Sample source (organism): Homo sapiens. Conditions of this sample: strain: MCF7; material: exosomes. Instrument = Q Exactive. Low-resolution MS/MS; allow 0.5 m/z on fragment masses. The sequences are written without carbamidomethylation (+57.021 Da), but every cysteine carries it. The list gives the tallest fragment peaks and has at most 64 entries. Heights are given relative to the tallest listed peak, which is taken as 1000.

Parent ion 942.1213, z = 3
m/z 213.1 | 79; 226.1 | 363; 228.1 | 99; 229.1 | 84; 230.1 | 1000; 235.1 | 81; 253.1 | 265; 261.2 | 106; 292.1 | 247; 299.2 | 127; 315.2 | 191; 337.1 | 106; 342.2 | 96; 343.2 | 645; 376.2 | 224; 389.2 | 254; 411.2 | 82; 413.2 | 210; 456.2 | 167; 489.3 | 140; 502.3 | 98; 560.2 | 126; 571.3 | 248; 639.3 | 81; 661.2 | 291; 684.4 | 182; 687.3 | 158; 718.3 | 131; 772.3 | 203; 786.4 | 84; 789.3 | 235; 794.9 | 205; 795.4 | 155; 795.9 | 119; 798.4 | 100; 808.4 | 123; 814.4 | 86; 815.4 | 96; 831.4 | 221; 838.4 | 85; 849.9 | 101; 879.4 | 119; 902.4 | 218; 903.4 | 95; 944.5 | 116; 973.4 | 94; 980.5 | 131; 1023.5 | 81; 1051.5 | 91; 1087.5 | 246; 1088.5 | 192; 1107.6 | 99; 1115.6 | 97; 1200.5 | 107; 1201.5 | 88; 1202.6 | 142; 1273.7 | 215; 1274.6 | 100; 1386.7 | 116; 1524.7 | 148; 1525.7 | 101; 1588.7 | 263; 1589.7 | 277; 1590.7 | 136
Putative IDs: no peptide assigned